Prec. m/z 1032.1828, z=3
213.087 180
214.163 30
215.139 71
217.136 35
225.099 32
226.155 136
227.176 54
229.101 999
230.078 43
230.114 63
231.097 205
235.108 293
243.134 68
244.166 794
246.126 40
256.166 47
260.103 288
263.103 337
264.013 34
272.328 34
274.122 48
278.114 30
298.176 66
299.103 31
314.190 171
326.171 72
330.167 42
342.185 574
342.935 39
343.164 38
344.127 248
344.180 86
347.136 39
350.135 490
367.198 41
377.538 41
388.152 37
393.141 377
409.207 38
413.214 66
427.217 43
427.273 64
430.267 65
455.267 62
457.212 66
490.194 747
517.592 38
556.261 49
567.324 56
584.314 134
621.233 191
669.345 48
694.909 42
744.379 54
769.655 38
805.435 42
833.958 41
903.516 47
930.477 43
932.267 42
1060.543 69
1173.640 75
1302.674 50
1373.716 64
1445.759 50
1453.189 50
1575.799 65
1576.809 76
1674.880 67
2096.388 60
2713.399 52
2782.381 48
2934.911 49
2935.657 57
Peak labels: 244.166 y2 +PK, 430.267 y4 +SV, 567.324 y5 +H, 805.435 y7 +HT, 1173.640 y11, 1302.674 y12 +E, 1373.716 y13 +A, 1575.799 y15 +MA, 1674.880 y16 +V, 278.114 b2 +[+43.0058]-SF, 393.141 b3 +D, 490.194 b4 +P, 621.233 b5 +M, 226.155 y2-H2O, 260.103 b2-H2O, 274.122 internal MAA, 326.171 internal IET-H2O, 330.167 internal TEV, 342.185 internal PMI, 344.127 internal DPM, 344.180 internal IET, 455.267 internal PMII, 457.212 internal DPMI, 584.314 internal PMIIE, 1576.809 y15 isotope
Best hit: [+43.0058]-SFDPMIIETLTEVMAAEGPTLHTHSVPK
Assignment confidence: 0.40

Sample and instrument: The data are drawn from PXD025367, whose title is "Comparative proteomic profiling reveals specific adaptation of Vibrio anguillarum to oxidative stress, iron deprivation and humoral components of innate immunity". This one is from Vibrio anguillarum. The protease used was trypsin. Tandem mass spectra were obtained on Q Exactive by means of HCD fragmentation.